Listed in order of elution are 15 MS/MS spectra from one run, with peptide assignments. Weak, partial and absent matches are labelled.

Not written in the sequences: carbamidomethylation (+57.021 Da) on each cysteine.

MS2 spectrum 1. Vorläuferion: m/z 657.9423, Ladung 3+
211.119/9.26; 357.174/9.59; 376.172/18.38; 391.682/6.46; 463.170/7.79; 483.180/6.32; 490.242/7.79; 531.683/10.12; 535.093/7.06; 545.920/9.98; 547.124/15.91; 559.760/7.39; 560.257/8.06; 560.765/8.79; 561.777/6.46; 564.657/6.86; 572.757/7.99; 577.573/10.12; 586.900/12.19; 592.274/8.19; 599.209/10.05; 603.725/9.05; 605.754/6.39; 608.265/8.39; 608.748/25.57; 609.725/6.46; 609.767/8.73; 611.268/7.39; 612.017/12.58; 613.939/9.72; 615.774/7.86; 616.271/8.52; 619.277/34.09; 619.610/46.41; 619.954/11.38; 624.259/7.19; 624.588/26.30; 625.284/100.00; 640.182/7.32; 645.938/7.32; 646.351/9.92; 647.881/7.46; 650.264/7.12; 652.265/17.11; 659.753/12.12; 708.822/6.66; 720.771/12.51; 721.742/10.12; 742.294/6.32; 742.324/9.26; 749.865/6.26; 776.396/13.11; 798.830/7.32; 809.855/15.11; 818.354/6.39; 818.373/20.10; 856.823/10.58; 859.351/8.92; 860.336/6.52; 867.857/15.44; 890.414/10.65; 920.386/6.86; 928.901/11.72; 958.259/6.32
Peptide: THHLHSS[Phospho]SDDEDDRLK, probability 40% or THHLHS[Phospho]SSDDEDDRLK, probability 35% or THHLHSSS[Phospho]DDEDDRLK, probability 25%
Localization is not certain.
Peak annotations, assuming the first:
211.119 → a2
357.174 → b6++
376.172 → b3
391.682 → b7-H3PO4++
599.209 → b10++
624.259 → y15+++
625.284 → p-H3PO4+++
646.351 → y5
652.265 → p-NH3+++
742.294 → y12++
798.830 → y13++
818.373 → y14-H3PO4++
856.823 → b14++
890.414 → y7

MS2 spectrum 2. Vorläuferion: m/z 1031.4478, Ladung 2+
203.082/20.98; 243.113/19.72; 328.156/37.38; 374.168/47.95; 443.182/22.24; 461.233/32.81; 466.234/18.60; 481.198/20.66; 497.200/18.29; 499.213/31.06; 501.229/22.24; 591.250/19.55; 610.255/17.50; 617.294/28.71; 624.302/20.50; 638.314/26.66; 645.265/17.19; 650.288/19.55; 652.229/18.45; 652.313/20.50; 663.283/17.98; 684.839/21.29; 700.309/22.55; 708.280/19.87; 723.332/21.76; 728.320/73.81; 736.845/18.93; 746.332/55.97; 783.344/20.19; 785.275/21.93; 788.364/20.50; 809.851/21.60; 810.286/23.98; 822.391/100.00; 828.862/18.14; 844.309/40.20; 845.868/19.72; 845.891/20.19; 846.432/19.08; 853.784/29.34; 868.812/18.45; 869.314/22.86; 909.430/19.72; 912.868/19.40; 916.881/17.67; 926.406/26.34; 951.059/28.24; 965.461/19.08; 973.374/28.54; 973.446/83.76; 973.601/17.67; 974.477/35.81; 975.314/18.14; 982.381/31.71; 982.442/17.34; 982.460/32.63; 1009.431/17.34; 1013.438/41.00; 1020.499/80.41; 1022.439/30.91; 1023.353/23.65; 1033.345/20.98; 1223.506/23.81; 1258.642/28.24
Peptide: GGASTTSTT[Phospho]PTPTPSSTSTSR, probability 25% or GGASTTS[Phospho]TTPTPTPSSTSTSR, probability 10% or GGASTTST[Phospho]TPTPTPSSTSTSR, probability 10% or something unlisted, probability 55%
Localization is not certain.
Peak annotations, assuming the first:
374.168 → b5
638.314 → y6
700.309 → y13++
746.332 → b9-H3PO4
822.391 → y8
844.309 → b9
982.460 → p-H3PO4++
1020.499 → y10
1022.439 → p-H2O++

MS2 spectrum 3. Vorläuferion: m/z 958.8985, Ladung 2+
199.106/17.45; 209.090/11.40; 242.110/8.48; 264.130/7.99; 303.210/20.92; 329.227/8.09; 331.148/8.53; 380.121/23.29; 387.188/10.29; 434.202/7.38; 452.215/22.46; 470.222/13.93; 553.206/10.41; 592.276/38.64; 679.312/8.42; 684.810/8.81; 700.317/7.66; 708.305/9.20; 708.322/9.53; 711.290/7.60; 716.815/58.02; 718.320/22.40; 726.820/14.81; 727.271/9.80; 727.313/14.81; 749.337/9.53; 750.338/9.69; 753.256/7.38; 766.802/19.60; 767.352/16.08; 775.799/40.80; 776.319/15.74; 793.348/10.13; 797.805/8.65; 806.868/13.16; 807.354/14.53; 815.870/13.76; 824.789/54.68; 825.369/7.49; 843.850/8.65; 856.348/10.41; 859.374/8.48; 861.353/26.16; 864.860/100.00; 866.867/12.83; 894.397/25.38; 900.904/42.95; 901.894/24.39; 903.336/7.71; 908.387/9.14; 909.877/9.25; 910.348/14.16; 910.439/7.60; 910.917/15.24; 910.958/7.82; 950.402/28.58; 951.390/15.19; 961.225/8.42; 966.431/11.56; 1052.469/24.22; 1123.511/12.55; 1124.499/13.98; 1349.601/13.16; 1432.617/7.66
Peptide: TSPTT[Phospho]PEASATNSPCTSK, probability 99%
Backbone bonds with an ion: 10 of 17
Peak annotations:
380.121 → int. PTT[Phospho]
387.188 → b4
470.222 → b5-H3PO4
592.276 → y5
679.312 → y6
716.815 → y14-H3PO4++
767.352 → b8-H3PO4
776.319 → y7-NH3
793.348 → y7
815.870 → y16-H3PO4++
856.348 → y16-NH3++
864.860 → y16++
894.397 → y8
908.387 → y17++
950.402 → p-NH3++
1052.469 → y10
1123.511 → y11
1349.601 → y13
1432.617 → y14-H3PO4

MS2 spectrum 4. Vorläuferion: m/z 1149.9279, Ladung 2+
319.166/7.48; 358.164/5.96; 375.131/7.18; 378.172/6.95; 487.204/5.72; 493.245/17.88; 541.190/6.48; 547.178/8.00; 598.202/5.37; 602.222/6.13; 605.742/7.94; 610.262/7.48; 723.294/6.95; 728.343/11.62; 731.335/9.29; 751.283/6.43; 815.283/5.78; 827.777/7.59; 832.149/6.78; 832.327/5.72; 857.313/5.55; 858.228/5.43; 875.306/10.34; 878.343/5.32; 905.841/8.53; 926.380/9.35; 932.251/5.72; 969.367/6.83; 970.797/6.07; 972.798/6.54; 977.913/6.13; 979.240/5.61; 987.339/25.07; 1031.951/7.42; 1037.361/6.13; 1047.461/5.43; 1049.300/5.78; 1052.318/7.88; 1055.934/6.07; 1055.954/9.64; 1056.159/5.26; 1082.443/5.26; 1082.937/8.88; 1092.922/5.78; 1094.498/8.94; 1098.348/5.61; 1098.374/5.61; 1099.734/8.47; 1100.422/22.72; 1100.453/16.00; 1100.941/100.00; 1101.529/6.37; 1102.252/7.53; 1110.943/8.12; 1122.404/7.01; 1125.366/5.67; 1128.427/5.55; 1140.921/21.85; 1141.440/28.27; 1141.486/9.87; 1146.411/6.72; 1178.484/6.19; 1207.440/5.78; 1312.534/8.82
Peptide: VEEVDRS[Phospho]CDSDEDYEASGR selected as M+1, probability 50% or VEEVDRSCDS[Phospho]DEDYEASGR selected as M+1, probability 15% or something unlisted, probability 35%
Localization is not certain.
Peak annotations, assuming the first:
358.164 → b3
728.343 → b6
878.343 → b7-NH3
905.841 → b15-H3PO4++
926.380 → y8
1037.361 → b8-H2O
1100.453 → p-H3PO4++
1128.427 → y10
1140.921 → p-NH3++

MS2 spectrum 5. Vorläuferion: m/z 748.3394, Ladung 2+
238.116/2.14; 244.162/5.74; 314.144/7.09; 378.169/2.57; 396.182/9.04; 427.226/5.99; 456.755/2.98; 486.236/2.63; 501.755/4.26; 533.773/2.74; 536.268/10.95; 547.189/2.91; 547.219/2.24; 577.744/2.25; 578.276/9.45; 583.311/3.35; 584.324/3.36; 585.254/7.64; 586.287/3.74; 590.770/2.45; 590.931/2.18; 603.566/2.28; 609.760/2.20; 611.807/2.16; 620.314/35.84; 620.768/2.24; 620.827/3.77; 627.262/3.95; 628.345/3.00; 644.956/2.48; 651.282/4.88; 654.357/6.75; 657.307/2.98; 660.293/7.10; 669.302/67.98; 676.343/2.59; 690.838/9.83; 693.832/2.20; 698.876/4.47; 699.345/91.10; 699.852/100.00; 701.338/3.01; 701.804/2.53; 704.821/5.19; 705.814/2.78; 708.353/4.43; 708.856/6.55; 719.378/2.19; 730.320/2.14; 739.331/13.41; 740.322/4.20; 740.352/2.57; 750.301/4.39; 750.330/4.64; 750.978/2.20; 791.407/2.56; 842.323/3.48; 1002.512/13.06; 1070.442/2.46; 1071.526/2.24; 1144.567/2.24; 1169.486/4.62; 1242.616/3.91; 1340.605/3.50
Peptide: SAPAS[Phospho]PNHAGVLSAH, probability 99%
Backbone bonds with an ion: 11 of 14
Cleavage: one end was not made by the enzyme
Peak annotations:
238.116 → b3-H2O
314.144 → y3
396.182 → b5-H3PO4
427.226 → y4
486.236 → b11-H3PO4++
501.755 → y10++
536.268 → y11-H3PO4++
547.189 → int. PAS[Phospho]PN
583.311 → y6
585.254 → y11++
586.287 → b13-H3PO4++
620.314 → y13-H3PO4++
620.768 → y12++
654.357 → y7
660.293 → y13-H2O++
669.302 → y13++
699.345 → p-H3PO4++
699.852 → p-H3PO4++ iso1
704.821 → y14++
739.331 → p-H2O++
791.407 → y8
842.323 → b8
1002.512 → y10
1071.526 → y11-H3PO4
1169.486 → y11
1242.616 → b14-H3PO4
1340.605 → b14

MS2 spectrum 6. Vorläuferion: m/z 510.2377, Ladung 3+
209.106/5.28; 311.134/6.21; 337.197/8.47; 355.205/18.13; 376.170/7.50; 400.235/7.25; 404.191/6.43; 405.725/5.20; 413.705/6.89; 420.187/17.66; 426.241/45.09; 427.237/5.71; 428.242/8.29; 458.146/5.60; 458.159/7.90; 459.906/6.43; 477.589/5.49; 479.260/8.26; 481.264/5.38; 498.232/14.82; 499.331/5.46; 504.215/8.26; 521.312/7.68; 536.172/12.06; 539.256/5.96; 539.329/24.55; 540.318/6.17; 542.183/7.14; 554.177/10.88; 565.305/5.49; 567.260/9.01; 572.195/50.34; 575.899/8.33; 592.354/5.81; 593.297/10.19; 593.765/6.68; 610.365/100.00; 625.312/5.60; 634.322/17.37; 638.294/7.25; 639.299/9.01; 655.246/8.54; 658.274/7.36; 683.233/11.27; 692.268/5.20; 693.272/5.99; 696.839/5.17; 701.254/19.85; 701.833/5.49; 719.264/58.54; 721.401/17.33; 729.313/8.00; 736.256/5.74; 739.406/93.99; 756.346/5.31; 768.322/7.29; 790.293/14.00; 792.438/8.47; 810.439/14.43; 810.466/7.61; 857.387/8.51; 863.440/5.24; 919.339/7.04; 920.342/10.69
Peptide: none found

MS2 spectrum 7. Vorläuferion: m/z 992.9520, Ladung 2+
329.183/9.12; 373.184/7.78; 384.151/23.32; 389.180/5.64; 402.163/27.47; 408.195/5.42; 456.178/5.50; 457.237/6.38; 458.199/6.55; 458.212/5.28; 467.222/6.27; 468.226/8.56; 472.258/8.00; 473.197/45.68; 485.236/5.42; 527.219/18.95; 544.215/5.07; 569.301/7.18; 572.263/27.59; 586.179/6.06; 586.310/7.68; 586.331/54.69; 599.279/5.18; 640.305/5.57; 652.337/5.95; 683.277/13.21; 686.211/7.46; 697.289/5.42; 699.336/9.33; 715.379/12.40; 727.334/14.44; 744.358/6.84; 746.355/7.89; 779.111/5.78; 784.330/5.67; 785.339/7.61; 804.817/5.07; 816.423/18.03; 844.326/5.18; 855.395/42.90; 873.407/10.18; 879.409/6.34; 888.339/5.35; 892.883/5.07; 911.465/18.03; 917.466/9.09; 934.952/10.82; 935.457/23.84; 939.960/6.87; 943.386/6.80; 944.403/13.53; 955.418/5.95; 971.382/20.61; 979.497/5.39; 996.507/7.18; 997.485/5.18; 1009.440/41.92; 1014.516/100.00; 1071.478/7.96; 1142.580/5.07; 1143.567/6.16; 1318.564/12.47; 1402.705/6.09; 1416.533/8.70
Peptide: ISGASS[Phospho]PYQPTTEPVSQR, probability 80% or ISGAS[Phospho]SPYQPTTEPVSQR, probability 15%
Localization is not certain.
Peak annotations, assuming the first:
329.183 → b4
373.184 → y3-NH3
389.180 → int. PYQ
472.258 → y4-NH3
485.236 → b6-H3PO4
569.301 → y5-NH3
586.331 → y5
715.379 → y6
785.339 → y13++
816.423 → y7
855.395 → y15-H2O++
873.407 → b9-H3PO4
892.883 → y16++
917.466 → y8
943.386 → a9
971.382 → b9
996.507 → y9-H2O
997.485 → y9-NH3
1014.516 → y9
1142.580 → y10
1402.705 → y12

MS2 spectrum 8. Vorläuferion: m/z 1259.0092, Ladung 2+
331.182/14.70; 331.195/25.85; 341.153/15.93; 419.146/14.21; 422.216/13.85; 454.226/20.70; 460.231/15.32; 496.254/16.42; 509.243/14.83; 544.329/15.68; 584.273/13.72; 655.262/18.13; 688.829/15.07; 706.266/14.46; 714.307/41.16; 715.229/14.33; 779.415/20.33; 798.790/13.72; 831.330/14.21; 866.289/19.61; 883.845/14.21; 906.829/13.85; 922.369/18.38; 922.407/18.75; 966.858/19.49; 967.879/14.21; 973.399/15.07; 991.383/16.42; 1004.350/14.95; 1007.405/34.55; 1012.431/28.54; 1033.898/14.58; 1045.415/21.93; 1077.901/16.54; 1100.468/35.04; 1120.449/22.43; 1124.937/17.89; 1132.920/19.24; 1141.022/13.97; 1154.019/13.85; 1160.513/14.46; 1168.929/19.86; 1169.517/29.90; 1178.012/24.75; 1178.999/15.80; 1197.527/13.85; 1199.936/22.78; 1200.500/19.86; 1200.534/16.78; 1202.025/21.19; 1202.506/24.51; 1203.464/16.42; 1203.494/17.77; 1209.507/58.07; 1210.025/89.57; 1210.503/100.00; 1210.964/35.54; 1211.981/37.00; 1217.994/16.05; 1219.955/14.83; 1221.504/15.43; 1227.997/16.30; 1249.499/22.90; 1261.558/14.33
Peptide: S[Phospho]YIGSNHSSLGSM[Oxidation]SPSNMEGYSK selected as M+1, probability 30% or something unlisted, probability 70%
Peak annotations:
454.226 → y4
714.307 → y6
1012.431 → y9
1132.920 → b21-H2O++
1209.507 → p-H3PO4++
1249.499 → p-H2O++

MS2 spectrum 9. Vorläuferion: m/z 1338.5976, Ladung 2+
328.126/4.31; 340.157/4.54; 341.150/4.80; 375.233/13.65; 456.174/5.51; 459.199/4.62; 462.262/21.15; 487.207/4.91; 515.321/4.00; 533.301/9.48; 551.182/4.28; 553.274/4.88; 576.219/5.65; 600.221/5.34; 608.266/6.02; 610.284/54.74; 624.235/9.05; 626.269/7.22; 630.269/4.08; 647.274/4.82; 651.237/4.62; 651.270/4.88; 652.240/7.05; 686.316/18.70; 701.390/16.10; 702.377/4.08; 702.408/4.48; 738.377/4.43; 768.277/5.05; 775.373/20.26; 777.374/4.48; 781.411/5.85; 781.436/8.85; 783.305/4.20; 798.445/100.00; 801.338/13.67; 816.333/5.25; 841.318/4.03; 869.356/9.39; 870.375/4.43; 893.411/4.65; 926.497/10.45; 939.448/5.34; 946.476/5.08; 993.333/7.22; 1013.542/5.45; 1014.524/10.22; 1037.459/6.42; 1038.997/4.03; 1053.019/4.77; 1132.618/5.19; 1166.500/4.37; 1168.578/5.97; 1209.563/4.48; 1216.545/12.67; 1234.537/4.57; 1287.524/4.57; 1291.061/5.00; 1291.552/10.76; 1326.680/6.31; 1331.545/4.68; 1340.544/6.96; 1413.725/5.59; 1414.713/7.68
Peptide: DQPDGSSLSPAQS[Phospho]PSQSQPPAASSLR selected as M+1, probability 45% or DQPDGSSLS[Phospho]PAQSPSQSQPPAASSLR selected as M+1, probability 20% or DQPDGSSLSPAQSPS[Phospho]QSQPPAASSLR selected as M+1, probability 20% or something unlisted, probability 15%
Localization is not certain.
Peak annotations, assuming the first:
341.150 → b3
375.233 → y3
456.174 → b4
462.262 → y4
533.301 → y5
600.221 → b6
701.390 → y7
781.411 → y8-NH3
783.305 → b8-NH3
798.445 → y8
869.356 → b9-H2O
926.497 → y9
1013.542 → y10
1037.459 → b11-H2O
1166.500 → b12-NH3
1216.545 → y24++

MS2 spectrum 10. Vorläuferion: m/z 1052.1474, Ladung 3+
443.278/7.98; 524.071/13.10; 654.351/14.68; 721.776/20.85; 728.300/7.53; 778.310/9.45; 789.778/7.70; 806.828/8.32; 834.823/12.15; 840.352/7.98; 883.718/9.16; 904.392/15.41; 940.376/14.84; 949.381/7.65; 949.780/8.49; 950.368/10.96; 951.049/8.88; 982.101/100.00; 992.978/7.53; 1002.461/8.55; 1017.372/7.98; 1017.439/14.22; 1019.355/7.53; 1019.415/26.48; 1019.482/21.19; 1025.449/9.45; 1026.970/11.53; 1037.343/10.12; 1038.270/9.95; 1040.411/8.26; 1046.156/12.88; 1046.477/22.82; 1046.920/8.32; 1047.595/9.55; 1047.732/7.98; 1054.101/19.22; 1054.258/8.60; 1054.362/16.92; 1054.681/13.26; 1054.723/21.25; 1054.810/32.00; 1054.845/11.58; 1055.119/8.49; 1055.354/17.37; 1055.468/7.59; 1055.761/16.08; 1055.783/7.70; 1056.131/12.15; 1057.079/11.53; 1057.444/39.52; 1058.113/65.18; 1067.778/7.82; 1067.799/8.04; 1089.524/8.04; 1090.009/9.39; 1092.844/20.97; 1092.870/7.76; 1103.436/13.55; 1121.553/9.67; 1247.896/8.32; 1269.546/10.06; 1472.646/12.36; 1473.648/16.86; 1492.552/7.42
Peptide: PIPEAEEAQRPEPVGTSSNADSAS[Phospho]PDLGPR, probability 30% or PIPEAEEAQRPEPVGTSSNADS[Phospho]ASPDLGPR, probability 10% or PIPEAEEAQRPEPVGTS[Phospho]SNADSASPDLGPR, probability 5% or PIPEAEEAQRPEPVGTSS[Phospho]NADSASPDLGPR, probability 5% or something unlisted, probability 50%
Localization is not certain.
Peak annotations, assuming the first:
654.351 → y6
904.392 → y18++
982.101 → y28+++
1017.439 → y20++
1019.482 → p-H3PO4+++
1046.477 → p-NH3+++
1121.553 → b10
1472.646 → y28++

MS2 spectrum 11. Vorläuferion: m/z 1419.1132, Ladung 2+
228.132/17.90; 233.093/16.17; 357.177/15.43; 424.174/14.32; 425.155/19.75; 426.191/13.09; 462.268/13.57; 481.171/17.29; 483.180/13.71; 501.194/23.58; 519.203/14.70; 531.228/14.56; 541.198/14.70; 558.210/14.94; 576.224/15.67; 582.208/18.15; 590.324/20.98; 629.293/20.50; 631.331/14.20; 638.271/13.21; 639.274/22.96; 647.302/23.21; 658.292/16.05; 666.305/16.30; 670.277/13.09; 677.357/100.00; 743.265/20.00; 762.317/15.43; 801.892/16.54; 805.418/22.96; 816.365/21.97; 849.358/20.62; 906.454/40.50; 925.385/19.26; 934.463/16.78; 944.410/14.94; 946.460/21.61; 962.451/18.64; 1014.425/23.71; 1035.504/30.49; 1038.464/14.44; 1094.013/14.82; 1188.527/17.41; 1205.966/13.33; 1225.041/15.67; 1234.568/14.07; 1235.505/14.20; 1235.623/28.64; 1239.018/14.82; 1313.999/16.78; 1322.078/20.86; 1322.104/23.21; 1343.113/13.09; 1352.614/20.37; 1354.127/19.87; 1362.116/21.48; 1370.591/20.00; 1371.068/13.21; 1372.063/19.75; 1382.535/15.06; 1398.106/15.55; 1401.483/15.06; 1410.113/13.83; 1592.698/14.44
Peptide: SQSSEGVSSLSSS[Phospho]PSNSLETQSQSLSR selected as M+1, probability 45% or SQSSEGVSSLS[Phospho]SSPSN[Deamidated]SLETQSQSLSR, probability 20% or SQSSEGVSSLSS[Phospho]SPSNSLETQSQSLSR selected as M+1, probability 15% or SQSSEGVSSLSSSPS[Phospho]NSLETQSQSLSR selected as M+1, probability 10% or something unlisted, probability 10%
Peak annotations, assuming the first:
462.268 → y4
501.194 → b5-H2O
519.203 → b5
558.210 → b6-H2O
576.224 → b6
590.324 → y5
677.357 → y6
762.317 → b8
801.892 → y15-H3PO4++
805.418 → y7
849.358 → b9
906.454 → y8
962.451 → b10
1035.504 → y9
1235.623 → y11
1382.535 → b14-H2O
1410.113 → p-NH3++

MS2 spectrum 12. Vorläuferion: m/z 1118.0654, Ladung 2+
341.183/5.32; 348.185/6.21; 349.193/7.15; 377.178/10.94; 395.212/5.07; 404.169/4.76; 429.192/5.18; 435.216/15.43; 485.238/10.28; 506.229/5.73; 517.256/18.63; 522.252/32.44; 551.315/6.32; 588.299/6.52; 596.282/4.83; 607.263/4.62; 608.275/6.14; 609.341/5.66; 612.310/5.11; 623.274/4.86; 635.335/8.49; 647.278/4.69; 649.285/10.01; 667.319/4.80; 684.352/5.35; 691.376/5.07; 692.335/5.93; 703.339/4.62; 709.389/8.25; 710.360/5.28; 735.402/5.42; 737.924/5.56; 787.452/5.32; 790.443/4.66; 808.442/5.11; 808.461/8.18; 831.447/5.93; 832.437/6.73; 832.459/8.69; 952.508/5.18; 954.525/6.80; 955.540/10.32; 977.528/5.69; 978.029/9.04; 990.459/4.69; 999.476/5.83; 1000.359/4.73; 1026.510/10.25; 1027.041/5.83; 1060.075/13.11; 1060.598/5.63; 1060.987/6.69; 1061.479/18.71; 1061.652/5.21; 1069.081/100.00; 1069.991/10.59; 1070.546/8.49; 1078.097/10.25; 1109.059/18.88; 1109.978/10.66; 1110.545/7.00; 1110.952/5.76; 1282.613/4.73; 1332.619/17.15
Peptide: LAAGTSSPIRPVSS[Phospho]PVLSSSNK, probability 55% or LAAGTSSPIRPVS[Phospho]SPVLSSSNK, probability 35%
Localization is not certain.
Peak annotations, assuming the first:
348.185 → y3
435.216 → y4
522.252 → y5
588.299 → b7
635.335 → y6
647.278 → int. PVSS[Phospho]PV
710.360 → y13-H2O++
808.461 → b17-H3PO4++
831.447 → y8
954.525 → b10
1069.081 → p-H3PO4++
1109.059 → p-H2O++

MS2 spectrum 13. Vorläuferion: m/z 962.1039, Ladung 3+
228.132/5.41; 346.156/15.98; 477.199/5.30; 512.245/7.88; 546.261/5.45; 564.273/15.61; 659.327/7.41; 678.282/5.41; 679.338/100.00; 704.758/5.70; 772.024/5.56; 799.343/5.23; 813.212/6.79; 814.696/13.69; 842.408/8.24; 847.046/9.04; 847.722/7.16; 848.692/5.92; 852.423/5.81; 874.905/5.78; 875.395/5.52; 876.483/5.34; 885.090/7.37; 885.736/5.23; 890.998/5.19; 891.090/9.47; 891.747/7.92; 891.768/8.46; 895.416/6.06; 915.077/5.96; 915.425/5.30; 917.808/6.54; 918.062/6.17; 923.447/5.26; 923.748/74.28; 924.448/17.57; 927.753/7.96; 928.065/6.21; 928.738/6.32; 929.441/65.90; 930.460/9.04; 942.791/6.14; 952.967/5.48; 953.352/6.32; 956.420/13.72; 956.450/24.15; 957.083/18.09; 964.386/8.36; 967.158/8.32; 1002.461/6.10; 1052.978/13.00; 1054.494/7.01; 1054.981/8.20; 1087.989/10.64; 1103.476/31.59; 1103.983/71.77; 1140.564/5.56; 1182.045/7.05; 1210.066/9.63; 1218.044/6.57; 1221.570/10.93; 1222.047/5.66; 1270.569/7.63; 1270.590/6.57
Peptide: NIS[Phospho]AGSLGSLLGHHHGQGAESDPHVTEP, probability 60% or NISAGS[Phospho]LGSLLGHHHGQGAESDPHVTEP, probability 25% or something unlisted, probability 15%
Localization is not certain.
Peak annotations, assuming the first:
228.132 → b2
346.156 → y3
512.245 → b6-H3PO4
564.273 → y5-H2O
679.338 → y6
799.343 → y15++
929.441 → p-H3PO4+++
956.420 → p-NH3+++
1002.461 → b20++
1052.978 → y20++
1054.494 → b22-H3PO4++
1103.476 → b22++
1103.983 → b22++ iso1
1210.066 → y24++
1270.590 → b13-NH3

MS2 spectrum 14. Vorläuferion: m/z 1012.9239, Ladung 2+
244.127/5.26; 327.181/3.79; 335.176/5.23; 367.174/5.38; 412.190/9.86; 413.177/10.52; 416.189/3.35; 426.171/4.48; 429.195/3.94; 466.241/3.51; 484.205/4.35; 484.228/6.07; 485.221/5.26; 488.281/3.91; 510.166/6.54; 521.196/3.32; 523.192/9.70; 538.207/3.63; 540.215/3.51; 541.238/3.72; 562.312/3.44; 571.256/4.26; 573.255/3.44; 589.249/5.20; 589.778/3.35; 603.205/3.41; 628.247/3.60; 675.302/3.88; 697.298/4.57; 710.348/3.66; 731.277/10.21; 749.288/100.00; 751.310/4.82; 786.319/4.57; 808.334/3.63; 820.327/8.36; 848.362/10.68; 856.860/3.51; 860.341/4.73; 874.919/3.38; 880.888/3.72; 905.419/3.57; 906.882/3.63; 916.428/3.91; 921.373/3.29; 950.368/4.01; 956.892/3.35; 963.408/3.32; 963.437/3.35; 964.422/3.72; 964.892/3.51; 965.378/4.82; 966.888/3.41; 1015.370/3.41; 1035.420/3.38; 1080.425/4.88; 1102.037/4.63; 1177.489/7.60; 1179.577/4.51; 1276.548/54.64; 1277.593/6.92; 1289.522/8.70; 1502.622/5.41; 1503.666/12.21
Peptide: DRAS[Phospho]PAAAEEVVPEWASC, probability 35% or something unlisted, probability 65%
Peak annotations:
412.190 → b4-H3PO4
413.177 → int. PEW
429.195 → int. AEEV
510.166 → b4
523.192 → y4
589.249 → b11++
589.778 → b12-H3PO4++
731.277 → b7-H2O
749.288 → b7
820.327 → b8
848.362 → y7
874.919 → b17-H3PO4++
1177.489 → b11
1276.548 → b12
1502.622 → b14

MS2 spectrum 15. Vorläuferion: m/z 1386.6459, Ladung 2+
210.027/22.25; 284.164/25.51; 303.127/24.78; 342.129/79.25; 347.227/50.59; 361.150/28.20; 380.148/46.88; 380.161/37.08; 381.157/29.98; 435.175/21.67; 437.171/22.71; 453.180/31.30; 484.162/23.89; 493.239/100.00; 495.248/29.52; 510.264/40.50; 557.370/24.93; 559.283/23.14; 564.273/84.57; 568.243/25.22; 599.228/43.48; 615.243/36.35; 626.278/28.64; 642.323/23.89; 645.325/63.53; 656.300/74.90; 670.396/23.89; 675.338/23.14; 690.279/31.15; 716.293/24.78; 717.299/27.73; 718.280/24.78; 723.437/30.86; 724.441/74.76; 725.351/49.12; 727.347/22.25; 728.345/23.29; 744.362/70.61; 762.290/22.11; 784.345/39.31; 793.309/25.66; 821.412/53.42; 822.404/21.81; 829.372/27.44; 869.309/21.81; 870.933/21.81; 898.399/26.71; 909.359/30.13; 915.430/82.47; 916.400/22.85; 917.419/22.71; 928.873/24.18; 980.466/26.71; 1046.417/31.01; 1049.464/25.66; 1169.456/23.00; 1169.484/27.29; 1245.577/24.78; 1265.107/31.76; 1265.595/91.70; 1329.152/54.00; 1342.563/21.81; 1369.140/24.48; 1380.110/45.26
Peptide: QNPGLAYGNPYSGIQESSSPS[Phospho]PLSIK selected as M+1, probability 80% or something unlisted, probability 20%
Peak annotations:
347.227 → y3
493.239 → b5-NH3
510.264 → b5
559.283 → int. PGLAYG
564.273 → b6-NH3
723.437 → y7-H3PO4
724.441 → y7-H3PO4 iso1
744.362 → b7
821.412 → y7
898.399 → b9-NH3
915.430 → b9

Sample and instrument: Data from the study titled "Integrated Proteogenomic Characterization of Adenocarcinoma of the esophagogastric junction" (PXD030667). This one is from Homo sapiens. Protease: trypsin. The spectra were recorded on autoflex.